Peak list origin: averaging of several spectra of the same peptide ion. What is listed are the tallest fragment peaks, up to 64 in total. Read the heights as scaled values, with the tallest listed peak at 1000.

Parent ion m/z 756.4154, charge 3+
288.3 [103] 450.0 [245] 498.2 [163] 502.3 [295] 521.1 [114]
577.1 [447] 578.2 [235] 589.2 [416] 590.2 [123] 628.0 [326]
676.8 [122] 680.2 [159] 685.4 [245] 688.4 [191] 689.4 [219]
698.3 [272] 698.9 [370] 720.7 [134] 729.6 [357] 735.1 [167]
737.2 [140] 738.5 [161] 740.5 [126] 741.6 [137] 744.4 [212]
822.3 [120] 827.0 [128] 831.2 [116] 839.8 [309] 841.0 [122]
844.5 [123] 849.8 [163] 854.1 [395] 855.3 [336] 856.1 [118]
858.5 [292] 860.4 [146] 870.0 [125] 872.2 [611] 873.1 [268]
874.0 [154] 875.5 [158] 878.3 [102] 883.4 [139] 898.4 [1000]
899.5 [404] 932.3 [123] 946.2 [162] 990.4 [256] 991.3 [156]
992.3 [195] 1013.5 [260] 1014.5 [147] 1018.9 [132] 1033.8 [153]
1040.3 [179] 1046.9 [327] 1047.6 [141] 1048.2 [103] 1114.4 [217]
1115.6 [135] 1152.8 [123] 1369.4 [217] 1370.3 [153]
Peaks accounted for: 288.3 is y2 +LR; 502.3 is y4 +DV; 589.2 is y5 +S; 688.4 is y6 +V; 898.4 is y8 +PL; 1013.5 is y9 +D; 1114.4 is y10 +T; 698.3 is y13++ +PAL; 872.2 is b8; 1040.3 is b10 +PA; 521.1 is b10++; 577.1 is b11++ +L; 628.0 is b12++ +T; 1369.4 is b13 +D; 685.4 is b13++; 839.8 is b16++ +PLV; 883.4 is b17++ +S; 990.4 is b19++ +DV; 1046.9 is b20++ +L; 590.2 is y5 M+1; 873.1 is b8 M+1; 899.5 is y8 M+1; 1014.5 is y9 M+1; 1115.6 is y10 M+1; 1370.3 is b13 M+1
Candidate sequences:
  LVM[Oxidation]VANDLPALTDPLVSDVLR, 0.90
PTMs: oxidation on M3 | Molecular formula: C100H171N25O32S | Matched intensity: 51% | Protein: DNA polymerase III subunit psi (holD, P28632) | Protein positions: 39-59 | Stretches of unproven order: L1-L8, P9-A10, P14-L15, D18-V19

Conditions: The sample under study is from Escherichia coli. For these spectra the fragmentation method was CID. MS2 resolution: low (0.5 m/z tolerance).